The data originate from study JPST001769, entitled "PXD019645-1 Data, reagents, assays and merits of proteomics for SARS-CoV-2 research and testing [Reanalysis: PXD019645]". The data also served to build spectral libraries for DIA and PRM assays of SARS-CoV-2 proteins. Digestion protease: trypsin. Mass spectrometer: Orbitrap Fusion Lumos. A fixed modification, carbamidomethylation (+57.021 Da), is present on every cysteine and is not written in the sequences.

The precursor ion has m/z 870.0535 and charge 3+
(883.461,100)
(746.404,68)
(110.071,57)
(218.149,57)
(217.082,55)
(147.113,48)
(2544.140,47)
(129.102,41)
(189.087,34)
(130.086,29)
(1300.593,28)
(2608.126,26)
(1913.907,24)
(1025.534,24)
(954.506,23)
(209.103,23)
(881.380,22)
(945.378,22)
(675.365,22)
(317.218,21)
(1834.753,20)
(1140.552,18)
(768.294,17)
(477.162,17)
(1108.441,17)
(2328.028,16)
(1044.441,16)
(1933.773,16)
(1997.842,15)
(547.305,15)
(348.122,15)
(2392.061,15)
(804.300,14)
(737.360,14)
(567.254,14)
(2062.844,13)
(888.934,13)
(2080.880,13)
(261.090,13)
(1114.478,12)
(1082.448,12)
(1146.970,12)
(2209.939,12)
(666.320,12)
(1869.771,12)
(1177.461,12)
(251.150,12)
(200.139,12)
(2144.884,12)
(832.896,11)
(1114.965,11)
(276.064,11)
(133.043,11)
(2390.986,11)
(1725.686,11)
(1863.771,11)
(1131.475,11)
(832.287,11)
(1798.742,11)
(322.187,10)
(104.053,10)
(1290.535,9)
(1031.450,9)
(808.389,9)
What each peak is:
ion	m/z
y8	883.461
y7	746.404
Imm-H	110.071
y2	218.149
b2	217.082
y1	147.113
y1-H2O	129.102
a2	189.087
y1-NH3	130.086
y12	1300.593
p	2608.126
y17	1913.907
y10	1025.534
y9	954.506
int(AH)	209.103
b8-CH4SO	881.380
b8	945.378
y6	675.365
y3	317.218
y11	1140.552
b7-CH4SO	768.294
b4	477.162
b9	1108.441
b9-CH4SO	1044.441
b17	1933.773
b18-CH4SO	1997.842
y5	547.305
b3	348.122
y21	2392.061
a7	804.300
y16++	888.934
int(EM)	261.090
b10-H2O	1177.461
int(HL)	251.150
y2-H2O	200.139
b19-H2O	2144.884
int(CD)	276.064
Imm-C(cam)	133.043
b21	2390.986
b15	1725.686
b10-CH4SO	1131.475
b7	832.287
b16-CH4SO	1798.742
int(AHL)	322.187
Imm-M	104.053
b11-H2O	1290.535
Candidate: SEMEM[Oxidation]AHLYSLCDAAHAQTEVAK - almost certain, 99%
Theoretical neutral mass: 2607.1404 Da
Precursor mass error: -0.6 ppm
Explained intensity: 80%
Cleavages seen: 18 of 22
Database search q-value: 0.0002
Observed mass: 2607.139 Da
Order not fixed by the main ion series: S1-E2, M5-A6, S10-L11, T19-E20